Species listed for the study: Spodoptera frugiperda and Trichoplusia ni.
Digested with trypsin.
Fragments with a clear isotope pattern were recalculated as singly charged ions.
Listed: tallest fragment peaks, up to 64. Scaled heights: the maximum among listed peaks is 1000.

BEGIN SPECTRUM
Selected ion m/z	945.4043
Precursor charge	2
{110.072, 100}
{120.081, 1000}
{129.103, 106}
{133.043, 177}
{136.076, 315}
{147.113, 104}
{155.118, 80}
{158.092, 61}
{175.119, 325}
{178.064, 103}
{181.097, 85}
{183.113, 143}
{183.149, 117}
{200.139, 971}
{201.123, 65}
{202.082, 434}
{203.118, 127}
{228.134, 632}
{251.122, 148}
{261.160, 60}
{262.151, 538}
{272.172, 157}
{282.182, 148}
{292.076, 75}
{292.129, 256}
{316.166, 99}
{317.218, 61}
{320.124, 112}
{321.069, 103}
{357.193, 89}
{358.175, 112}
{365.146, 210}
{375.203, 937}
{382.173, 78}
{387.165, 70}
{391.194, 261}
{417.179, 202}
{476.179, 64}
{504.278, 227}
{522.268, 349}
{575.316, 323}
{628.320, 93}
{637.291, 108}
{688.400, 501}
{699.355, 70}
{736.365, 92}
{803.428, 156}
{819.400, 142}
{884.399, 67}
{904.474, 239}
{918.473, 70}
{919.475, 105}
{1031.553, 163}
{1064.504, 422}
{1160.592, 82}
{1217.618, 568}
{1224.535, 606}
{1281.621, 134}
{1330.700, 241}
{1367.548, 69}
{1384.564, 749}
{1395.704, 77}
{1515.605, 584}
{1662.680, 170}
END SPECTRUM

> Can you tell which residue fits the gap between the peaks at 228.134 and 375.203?
Measured gap 147.069 versus residue mass 147.068: a match to phenylalanine (F).

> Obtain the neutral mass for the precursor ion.
Neutral mass = 2 × (m/z − 1.00728) = 1888.794 Da.

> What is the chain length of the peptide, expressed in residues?
15 residues in total.

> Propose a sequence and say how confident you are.
NLFMC[Carbamidomethyl]C[Carbamidomethyl]C[Carbamidomethyl]TDLALESR, 99%

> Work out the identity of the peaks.
m/z 175.119: y1
m/z 262.151: y2
m/z 391.194: y3
m/z 504.278: y4
m/z 575.316: y5
m/z 688.400: y6
m/z 803.428: y7
m/z 904.474: y8
m/z 1064.504: y9
m/z 1224.535: y10
m/z 1384.564: y11
m/z 1515.605: y12
m/z 1662.680: y13
m/z 228.134: b2
m/z 375.203: b3
m/z 158.092: y1-NH3
m/z 1367.548: y11-NH3
m/z 357.193: b3-H2O
m/z 358.175: b3-NH3
m/z 200.139: a2
m/z 261.160: internal LF
m/z 292.076: internal MC[Carbamidomethyl]
m/z 321.069: internal C[Carbamidomethyl]C[Carbamidomethyl]
m/z 120.081: immonium F
m/z 133.043: immonium C(cam)

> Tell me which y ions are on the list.
y1, y2, y3, y4, y5, y6, y7, y8, y9, y10, y11, y12 and y13.

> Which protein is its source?
Nuclear pore complex protein Nup93-like (LOC118273474, A0A9R0DR69, Spodoptera frugiperda), residues 563 to 577; the same sequence is also encoded elsewhere (other genes: 2).

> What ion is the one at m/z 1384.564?
The peak at m/z 1384.564 is assigned to y11, which represents the last 11 residues (CCCTDLALESR), charge 1+.

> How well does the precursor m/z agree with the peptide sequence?
The error is 0.0 ppm, given a calculated m/z of 945.4043.